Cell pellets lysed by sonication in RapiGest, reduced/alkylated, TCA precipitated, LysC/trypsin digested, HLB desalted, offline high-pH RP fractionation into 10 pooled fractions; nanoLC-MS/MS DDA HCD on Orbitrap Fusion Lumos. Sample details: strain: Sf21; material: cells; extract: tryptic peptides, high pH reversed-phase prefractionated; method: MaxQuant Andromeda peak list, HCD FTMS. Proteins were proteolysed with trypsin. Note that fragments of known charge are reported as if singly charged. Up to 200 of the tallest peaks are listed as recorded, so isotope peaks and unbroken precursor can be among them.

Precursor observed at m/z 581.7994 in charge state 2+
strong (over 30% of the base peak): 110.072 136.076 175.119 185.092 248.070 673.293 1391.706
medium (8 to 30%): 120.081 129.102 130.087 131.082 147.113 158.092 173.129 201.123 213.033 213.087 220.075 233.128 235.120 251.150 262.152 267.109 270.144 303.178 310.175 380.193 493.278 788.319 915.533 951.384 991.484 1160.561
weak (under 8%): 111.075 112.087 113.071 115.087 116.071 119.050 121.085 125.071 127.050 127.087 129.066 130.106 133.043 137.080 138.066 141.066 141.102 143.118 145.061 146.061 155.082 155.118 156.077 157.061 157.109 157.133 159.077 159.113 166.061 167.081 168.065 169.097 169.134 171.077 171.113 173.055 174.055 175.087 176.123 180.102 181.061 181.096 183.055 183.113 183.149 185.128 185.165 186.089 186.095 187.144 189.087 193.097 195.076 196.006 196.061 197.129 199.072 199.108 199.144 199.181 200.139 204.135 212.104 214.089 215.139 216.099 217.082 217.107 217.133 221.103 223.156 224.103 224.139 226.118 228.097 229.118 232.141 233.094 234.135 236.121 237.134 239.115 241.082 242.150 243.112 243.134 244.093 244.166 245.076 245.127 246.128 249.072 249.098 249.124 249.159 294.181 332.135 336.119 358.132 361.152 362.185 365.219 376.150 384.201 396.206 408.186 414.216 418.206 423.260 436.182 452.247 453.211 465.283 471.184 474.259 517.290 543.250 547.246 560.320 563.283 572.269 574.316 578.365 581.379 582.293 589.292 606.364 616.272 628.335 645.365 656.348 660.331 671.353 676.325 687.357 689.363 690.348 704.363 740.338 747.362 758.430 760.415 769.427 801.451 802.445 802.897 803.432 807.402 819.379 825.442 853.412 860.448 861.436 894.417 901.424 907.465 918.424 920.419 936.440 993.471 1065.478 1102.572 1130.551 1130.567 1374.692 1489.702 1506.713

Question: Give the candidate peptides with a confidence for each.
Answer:
#1 SC(cam)LIEHLYK: 99%

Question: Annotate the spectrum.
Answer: 110.072: imm. H, 111.075: imm. H M+1, 129.102: y1-H2O, 130.087: y1-NH3, 130.106: y1-H2O M+1, 133.043: imm. C(cam), 136.076: imm. Y, 137.080: imm. Y M+1, 147.113: y1, 220.075: a2, 248.070: b2, 249.072: b2 M+1, 310.175: y2, 361.152: b3, 362.185: int IEH-H2O, 380.193: int IEH, 414.216: int HLY, 418.206: b7-H2O 2+, 423.260: y3, 493.278: int LIEH, 560.320: y4, 671.353: y5-H2O, 689.363: y5, 740.338: b6, 802.445: y6, 915.533: y7

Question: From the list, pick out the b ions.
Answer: b2, b3 and b6.

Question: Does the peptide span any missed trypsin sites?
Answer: Zero missed sites.

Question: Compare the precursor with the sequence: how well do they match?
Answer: Using the theoretical m/z of 581.7999, one obtains an error of -0.8 ppm.